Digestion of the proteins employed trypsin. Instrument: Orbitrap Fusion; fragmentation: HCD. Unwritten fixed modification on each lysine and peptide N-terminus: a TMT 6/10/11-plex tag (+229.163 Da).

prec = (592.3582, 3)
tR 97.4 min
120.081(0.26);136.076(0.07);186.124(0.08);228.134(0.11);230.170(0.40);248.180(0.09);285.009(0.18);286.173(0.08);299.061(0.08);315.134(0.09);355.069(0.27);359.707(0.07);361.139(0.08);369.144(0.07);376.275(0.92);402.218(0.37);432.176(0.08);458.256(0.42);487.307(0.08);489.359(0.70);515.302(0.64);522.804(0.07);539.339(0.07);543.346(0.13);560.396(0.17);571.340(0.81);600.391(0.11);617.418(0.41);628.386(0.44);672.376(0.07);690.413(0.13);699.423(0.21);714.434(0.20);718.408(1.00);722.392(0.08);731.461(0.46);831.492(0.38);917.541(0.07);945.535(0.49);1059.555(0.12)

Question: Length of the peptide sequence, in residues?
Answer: Residues: 12.

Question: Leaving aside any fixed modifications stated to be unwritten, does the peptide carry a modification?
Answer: No modifications to list.

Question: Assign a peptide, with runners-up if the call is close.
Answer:
#1 NNLFLNVNGALK (confidence 0.99)

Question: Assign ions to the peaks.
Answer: 376.28 = y1, 489.36 = y2, 560.40 = y3, 617.42 = y4, 731.46 = y5, 458.26 = b2, 571.34 = b3, 718.41 = b4, 831.49 = b5, 945.54 = b6, 600.39 = y4-NH3, 714.43 = y5-NH3, 543.35 = a3, 690.41 = a4, 917.54 = a6, 228.13 = int(NL), 120.08 = imm(F), 230.17 = intact tag

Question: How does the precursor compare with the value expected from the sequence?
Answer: The m/z should be 592.3575 in theory, so the error is +1.2 ppm.

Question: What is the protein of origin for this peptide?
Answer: Antares, isoform B (antr, A0A0B4K7N3), residues 52 to 63.

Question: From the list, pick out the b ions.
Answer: b2, b3, b4, b5 and b6.

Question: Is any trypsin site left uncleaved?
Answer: No.